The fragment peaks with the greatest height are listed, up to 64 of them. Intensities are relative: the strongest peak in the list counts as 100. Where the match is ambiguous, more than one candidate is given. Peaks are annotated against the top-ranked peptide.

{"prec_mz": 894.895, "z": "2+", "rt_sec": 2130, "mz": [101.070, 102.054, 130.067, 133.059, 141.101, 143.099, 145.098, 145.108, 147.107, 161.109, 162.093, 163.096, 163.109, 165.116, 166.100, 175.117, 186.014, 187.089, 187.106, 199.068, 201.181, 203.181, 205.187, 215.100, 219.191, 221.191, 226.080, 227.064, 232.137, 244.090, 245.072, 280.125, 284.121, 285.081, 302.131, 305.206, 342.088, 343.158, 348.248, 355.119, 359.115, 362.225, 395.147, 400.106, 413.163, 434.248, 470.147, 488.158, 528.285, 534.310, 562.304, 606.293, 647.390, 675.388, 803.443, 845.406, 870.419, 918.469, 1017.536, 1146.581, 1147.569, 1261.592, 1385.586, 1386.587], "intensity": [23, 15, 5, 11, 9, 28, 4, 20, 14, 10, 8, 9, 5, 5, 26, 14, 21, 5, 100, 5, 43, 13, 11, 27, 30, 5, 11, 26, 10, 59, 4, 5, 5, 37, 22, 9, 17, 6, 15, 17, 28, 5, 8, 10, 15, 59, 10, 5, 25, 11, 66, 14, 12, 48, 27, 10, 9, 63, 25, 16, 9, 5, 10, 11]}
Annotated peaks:
101.070  immonium Q
102.054  immonium E
186.014  y1
187.106  y2-H3PO4
215.100  int DV
227.064  int ED-H2O
244.090  int QD
245.072  int ED
285.081  y2
302.131  y3-H3PO4
305.206  cleaved tag
343.158  int QDV
359.115  int DQD
400.106  y3
434.248  b1
488.158  int EDQD
534.310  a2
562.304  b2
647.390  a3
675.388  b3
803.443  b4
918.469  b5
1017.536  b6
1146.581  b7
1261.592  b8
Candidate peptides:
- [iTRAQ8plex]-EQIQDVEDQDVS[Phospho] [99%]
Modifications: an iTRAQ 8-plex tag on the N-terminus and phosphorylation on S12; Bonds covered: 11 of 11; Stretches of unproven order: none

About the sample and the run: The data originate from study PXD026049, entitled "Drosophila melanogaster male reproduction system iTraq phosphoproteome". The sample material stems from Drosophila melanogaster. The study asks how Wolbachia (wMel) infection changes the phosphoproteome of the male reproductive system of Drosophila melanogaster, in relation to spermatogenesis. Male reproductive systems from Wolbachia-infected flies and uninfected (Wolbachia-free) flies were compared in three biological replicates each using iTRAQ labelling and phosphopeptide enrichment. Proteins were subjected to digestion with trypsin. Peptides were fragmented with HCD and the spectra were recorded on Q Exactive HF.